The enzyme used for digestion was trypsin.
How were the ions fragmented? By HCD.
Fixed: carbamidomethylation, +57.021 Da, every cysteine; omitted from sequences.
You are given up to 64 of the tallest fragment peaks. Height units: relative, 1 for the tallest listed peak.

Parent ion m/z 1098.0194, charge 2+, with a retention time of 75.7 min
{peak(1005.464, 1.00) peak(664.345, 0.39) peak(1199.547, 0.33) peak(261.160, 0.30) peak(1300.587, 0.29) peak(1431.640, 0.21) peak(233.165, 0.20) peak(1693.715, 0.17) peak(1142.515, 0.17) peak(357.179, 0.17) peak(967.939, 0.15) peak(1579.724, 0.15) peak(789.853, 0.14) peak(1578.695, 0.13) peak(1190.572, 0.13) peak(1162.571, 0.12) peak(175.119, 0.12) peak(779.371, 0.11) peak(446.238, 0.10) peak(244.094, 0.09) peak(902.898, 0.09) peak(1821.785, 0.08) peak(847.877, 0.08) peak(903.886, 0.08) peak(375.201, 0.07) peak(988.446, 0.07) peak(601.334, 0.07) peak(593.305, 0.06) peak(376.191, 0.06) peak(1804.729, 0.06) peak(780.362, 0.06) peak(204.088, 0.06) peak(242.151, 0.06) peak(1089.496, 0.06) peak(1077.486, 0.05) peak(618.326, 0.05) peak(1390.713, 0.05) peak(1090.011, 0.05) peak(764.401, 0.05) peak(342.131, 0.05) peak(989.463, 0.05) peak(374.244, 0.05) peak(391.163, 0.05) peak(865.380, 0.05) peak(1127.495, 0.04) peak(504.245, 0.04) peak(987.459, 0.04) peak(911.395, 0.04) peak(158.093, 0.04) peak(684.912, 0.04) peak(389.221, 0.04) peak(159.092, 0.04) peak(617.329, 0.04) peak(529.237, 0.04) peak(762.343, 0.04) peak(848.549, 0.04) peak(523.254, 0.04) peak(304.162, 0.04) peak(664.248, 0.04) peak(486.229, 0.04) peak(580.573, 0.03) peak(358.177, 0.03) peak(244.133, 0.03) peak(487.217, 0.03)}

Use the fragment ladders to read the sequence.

The neutral mass of the precursor (m/z 1098.0194, 2+) is 2194.024 Da.

y series, read from the C-terminus, starting from water plus a proton (19.018):
y1 175.119: +156.101 = R
y2 304.162: +129.043 = E
y3 375.201: +71.039 = A
y4 446.238: +71.037 = A
y5 593.305: +147.067 = F
y6 664.345: +71.040 = A
y7 779.371: +115.026 = D
y9 1005.464: +226.093 = perhaps E + P (order unknown)
y10 1142.515: +137.051 = H
y11 1199.547: +57.032 = G
y12 1300.587: +101.040 = T
y13 1431.640: +131.053 = M
y14 1578.695: +147.055 = F
y15 1693.715: +115.020 = D
y16 1821.785: +128.070 = Q
The last y ion falls 373.25 short of MH+, which corresponds to an unassigned stretch

From a start of one proton (1.007), the b ions read from the N-terminal end:
b2 261.160: +260.153 = perhaps F + L/I (order unknown)
b3 374.244: +113.084 = L/I
b5 617.329: +243.085 = perhaps D + Q, or E + N, or G + W (order unknown)
b6 764.401: +147.072 = F
b? 1190.572: +426.171 = an unassigned stretch

Together the steps give <260.153>LQDFMTGH<226.093>DAFAAER, with each open stretch written as its mass. Mass does not tell L from I, so L stands for either.

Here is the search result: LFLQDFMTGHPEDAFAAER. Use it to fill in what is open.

260.153: LF, 260.152 by calculation
226.093: PE, 226.095 by calculation
Whole peptide: calculated 2194.015 Da, measured 2194.024.

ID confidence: high
Interpreted peaks:
mz,ion
175.119,y1
304.162,y2
375.201,y3
446.238,y4
593.305,y5
664.345,y6
779.371,y7
1005.464,y9
1142.515,y10
1199.547,y11
1300.587,y12
1431.640,y13
1578.695,y14
789.853,y14++
1693.715,y15
1821.785,y16
911.395,y16++
967.939,y17++
261.160,b2
374.244,b3
617.329,b5
764.401,b6
1190.572,b10
158.093,y1-NH3
358.177,y3-NH3
762.343,y7-NH3
987.459,y9-H2O
988.446,y9-NH3
233.165,a2
1162.571,a10
1089.496,prec-NH3++
242.151,internal LQ
244.094,internal QD
342.131,internal PED
357.179,internal LQD
389.221,internal FLQ
391.163,internal QDF
504.245,internal FLQD